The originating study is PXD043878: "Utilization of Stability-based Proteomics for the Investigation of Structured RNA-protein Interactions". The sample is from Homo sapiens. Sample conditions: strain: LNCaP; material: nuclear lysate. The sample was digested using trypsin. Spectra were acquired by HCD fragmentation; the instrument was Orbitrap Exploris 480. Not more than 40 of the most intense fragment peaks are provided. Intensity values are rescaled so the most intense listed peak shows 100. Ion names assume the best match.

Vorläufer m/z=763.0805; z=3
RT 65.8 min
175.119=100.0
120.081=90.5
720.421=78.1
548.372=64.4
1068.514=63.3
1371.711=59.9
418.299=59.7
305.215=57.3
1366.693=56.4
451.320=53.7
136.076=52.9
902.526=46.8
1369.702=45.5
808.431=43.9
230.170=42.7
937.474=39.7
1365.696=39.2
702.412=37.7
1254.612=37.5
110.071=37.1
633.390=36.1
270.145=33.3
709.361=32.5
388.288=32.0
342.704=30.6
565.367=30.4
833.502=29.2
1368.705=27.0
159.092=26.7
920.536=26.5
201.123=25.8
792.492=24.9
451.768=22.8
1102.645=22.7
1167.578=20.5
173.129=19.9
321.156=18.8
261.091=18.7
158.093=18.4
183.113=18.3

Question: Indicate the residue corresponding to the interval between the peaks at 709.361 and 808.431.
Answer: Between the peaks lies a gap of 99.070, matching valine (V), for which the residue mass is 99.068.

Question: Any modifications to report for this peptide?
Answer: Yes, the peptide is modified: a TMTpro tag on the N-terminus.

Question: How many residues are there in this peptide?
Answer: 19 residues long.

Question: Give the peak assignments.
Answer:
- 175.119: y1 +R
- 709.361: y6
- 808.431: y7 +V
- 937.474: y8 +E
- 1068.514: y9 +M
- 1167.578: y10 +V
- 1254.612: y11 +S
- 418.299: b1 +[+304.2071]-L
- 633.390: b4 +GGT
- 720.421: b5 +S
- 833.502: b6 +L
- 920.536: b7 +S
- 158.093: y1-NH3
- 321.156: y2-NH3
- 702.412: b5-H2O
- 902.526: b7-H2O
- 1102.645: b9-H2O
- 173.129: SL-CO internal
- 183.113: SL-H2O internal
- 201.123: SL internal
- 261.091: ME internal
- 136.076: immonium Y
- 305.215: whole tag

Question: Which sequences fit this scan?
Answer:
* [+304.2071]-LGGTSLSLSVMEVNSGIYR (confidence 0.99)

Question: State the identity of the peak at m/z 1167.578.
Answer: That's y10 at m/z 1167.578, in other words the last 10 residues (VMEVNSGIYR), charge 1+.

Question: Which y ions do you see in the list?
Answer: y1, y6, y7, y8, y9, y10 and y11.

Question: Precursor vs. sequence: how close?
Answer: theoretical_mz=763.0811; error=-0.8 ppm.